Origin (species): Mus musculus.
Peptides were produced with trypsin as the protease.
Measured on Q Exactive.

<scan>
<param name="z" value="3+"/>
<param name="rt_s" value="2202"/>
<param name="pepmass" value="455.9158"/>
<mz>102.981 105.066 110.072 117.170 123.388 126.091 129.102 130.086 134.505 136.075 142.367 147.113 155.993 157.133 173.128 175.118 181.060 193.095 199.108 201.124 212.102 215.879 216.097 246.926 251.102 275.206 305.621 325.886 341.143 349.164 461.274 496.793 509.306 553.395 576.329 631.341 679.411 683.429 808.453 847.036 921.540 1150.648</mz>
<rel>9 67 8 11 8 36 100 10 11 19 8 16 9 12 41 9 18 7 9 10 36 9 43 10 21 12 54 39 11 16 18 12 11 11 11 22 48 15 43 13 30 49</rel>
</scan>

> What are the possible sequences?
SQGTALEK[Acetyl]YAKK (0.98)

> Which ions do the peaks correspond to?
129.102 (y1-H2O); 1150.648 (y10); 679.411 (y5); 808.453 (y6); 216.097 (b2); 126.091 (immonium K(ac)-NH3); 921.540 (y7); 631.341 (y11-NH3++); 136.075 (immonium Y); 461.274 (y7++); 147.113 (y1); 496.793 (y8++); 275.206 (y2); 509.306 (y4); 130.086 (y1-NH3)

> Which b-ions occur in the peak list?
b2.

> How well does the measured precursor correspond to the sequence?
The error is -3.2 ppm, given a calculated m/z of 455.9173.

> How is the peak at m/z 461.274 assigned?
The ion observed at m/z 461.274 is y7++. It represents the last 7 residues (LEKYAKK), charge 2+.

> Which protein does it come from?
Malate dehydrogenase, cytoplasmic (Mdh1, P14152), residues 111 to 122.